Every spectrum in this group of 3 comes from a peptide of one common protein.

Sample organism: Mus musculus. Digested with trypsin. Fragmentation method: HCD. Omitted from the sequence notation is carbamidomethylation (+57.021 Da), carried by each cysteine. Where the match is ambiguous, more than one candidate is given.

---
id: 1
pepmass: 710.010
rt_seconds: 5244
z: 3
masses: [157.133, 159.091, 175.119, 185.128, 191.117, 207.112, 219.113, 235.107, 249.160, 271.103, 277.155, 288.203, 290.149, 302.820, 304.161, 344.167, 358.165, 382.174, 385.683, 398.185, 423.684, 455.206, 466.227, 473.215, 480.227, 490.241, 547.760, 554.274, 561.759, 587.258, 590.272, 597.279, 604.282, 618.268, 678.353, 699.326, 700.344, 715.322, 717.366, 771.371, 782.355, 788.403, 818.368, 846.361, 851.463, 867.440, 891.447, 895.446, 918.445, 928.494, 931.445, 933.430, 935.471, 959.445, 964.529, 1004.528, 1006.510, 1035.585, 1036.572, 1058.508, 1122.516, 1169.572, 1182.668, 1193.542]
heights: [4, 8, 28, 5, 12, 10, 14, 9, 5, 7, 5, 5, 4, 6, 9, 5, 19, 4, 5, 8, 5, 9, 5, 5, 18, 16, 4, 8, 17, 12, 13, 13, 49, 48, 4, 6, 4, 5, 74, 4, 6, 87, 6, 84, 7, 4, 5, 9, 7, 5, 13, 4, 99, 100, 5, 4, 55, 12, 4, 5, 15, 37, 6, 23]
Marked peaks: internal-AL-28 (157.133), imm W (159.091), y1 (175.119), internal-AL (185.128), internal-AF-28 (191.117), internal-YA-28 (207.112), internal-AF (219.113), internal-YA (235.107), internal-IY-28 (249.160), internal-IY (277.155), internal-AFA (290.149), y2 (304.161), b6(2+) (358.165), internal-YAF (382.174), b3 (398.185), b7(2+) (423.684), b4 (455.206), y3-17 (473.215), b8(2+) (480.227), y3 (490.241), b5-64 (554.274), b9(2+) (561.759), y4-17 (587.258), a5 (590.272), b10(2+) (597.279), y4 (604.282), b5 (618.268), y5-17 (700.344), b6 (715.322), y5 (717.366), y6-17 (771.371), y6 (788.403), a7 (818.368), b7 (846.361), b8-64 (895.446), y7-17 (918.445), a8 (931.445), y7 (935.471), b8 (959.445), y8 (1006.510), b9-64 (1058.508), b9 (1122.516), y9 (1169.572), b10 (1193.542)
Proposed peptide: M[+15.9949]IHGYPMIYAFALNWER, 0.99

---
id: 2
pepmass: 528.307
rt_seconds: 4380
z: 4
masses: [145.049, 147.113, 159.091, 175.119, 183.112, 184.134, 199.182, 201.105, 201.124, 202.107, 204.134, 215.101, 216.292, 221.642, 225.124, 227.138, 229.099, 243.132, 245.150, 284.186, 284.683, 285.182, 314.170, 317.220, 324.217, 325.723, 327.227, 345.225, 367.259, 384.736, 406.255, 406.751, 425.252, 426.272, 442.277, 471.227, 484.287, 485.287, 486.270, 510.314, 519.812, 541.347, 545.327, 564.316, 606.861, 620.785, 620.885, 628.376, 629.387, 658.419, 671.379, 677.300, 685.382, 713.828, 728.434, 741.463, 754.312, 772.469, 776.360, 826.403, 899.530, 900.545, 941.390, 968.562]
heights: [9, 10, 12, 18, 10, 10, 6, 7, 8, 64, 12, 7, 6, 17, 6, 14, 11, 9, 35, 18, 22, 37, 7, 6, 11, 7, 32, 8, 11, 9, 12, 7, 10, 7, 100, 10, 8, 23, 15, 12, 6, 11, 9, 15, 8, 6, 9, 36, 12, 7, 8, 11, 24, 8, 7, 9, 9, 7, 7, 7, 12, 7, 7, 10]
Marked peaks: y1 (175.119), y4(2+) (221.642), y3 (345.225), y4-17 (425.252), y4 (442.277), internal-PMLE (471.227), b4 (484.287), y5 (541.347), b10(2+) (564.316), y6 (628.376), b12(2+) (685.382), y7 (741.463), b8 (899.530)
Proposed peptide: RDVITSKVPMLELSVPGIR, 0.99

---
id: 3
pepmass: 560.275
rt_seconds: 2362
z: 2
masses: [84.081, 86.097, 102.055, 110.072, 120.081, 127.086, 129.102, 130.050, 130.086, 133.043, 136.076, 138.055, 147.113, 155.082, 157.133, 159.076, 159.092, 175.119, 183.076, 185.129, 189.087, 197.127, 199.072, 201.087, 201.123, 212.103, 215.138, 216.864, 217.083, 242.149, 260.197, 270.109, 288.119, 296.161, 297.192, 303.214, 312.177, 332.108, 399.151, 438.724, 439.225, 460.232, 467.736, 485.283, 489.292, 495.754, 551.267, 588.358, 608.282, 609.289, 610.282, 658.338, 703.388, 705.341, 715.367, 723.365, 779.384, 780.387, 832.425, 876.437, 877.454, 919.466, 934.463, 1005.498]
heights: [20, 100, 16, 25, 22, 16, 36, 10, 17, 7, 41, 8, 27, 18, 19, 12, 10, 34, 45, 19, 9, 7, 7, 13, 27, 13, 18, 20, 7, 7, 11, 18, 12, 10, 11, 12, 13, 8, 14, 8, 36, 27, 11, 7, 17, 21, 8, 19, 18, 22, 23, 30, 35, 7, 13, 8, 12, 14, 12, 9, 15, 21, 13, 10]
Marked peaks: imm K-17 (84.081), a1 (102.055), y1-18 (129.102), b1 (130.050), y1-17 (130.086), y1 (147.113), imm W (159.092), b2-18 (183.076), b2 (201.087), b3-18 (270.109), b3 (288.119), y2 (303.214), internal-SED (332.108), b4-18 (399.151), y7(2+) (460.232), y3 (489.292), y8(2+) (495.754), p-18(2+) (551.267), y4 (588.358), y5 (703.388), y6 (832.425), y7 (919.466)
Proposed peptide: [+42.0106]-SASEDVWRK, 0.99

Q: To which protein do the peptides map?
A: Sulfotransferase 1B1 (Sult1b1, Q9QWG7).

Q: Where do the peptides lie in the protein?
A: SASEDVWRK (2-10), MIHGYPMIYAFALNWER (14-30), RDVITSKVPMLELSVPGIR (72-90).

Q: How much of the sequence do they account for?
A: The covered part amounts to 45 of 299 residues (15%).